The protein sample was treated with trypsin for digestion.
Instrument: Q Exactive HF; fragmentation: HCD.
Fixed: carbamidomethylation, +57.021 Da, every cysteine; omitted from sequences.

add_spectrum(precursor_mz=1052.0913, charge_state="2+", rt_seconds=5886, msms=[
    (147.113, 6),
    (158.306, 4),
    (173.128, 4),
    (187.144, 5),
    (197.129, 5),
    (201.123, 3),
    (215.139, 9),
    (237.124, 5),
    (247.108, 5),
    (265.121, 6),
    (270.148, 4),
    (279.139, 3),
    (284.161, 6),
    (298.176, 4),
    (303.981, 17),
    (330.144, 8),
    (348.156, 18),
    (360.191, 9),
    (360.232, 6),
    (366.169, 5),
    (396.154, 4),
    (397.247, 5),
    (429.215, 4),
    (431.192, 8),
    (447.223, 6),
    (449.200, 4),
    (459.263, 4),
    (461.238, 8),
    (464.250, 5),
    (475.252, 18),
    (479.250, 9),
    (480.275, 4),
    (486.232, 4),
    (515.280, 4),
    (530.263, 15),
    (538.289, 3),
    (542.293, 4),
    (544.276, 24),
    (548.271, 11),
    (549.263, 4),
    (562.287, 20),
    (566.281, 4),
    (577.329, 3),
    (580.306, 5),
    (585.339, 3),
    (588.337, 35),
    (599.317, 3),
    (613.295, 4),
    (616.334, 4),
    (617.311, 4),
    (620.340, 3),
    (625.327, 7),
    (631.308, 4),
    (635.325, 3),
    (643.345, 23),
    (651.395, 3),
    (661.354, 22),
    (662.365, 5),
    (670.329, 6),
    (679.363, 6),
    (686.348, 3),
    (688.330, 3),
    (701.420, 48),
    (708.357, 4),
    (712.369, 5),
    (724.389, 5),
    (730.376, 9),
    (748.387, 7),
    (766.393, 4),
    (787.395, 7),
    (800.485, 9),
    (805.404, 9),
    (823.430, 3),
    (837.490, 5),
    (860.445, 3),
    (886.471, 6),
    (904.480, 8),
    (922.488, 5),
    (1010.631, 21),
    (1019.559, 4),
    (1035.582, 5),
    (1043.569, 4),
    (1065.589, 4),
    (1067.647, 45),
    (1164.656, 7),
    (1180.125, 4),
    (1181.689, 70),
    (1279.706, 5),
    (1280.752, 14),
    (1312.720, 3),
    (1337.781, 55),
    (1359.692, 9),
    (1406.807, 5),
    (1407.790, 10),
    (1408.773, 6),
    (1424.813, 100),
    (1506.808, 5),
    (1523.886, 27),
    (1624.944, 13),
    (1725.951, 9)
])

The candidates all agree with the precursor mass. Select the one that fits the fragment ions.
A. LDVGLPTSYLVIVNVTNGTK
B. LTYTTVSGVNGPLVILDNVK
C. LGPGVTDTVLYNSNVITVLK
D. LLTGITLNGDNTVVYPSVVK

LTYTTVSGVNGPLVILDNVK, candidate B. b and y ions with a match: 2 for A, 19 for B, 1 for C and 2 for D.

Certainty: confident
Marked peaks:
147.113 → y1
475.252 → y4
588.337 → y5
701.420 → y6
800.485 → y7
1010.631 → y9
1067.647 → y10
1181.689 → y11
1280.752 → y12
1337.781 → y13
1424.813 → y14
1523.886 → y15
1624.944 → y16
215.139 → b2
479.250 → b4
679.363 → b6
766.393 → b7
823.430 → b8
922.488 → b9
1164.656 → y11-NH3
1406.807 → y14-H2O
1407.790 → y14-NH3
197.129 → b2-H2O
360.191 → b3-H2O
461.238 → b4-H2O
562.287 → b5-H2O
661.354 → b6-H2O
748.387 → b7-H2O
805.404 → b8-H2O
904.480 → b9-H2O
187.144 → a2
1043.569 → p-NH3^2
173.128 → internal TV-CO
201.123 → internal TV
237.124 → internal TY-CO
247.108 → internal TY-H2O
265.121 → internal TY
348.156 → internal TYT-H2O
366.169 → internal TYT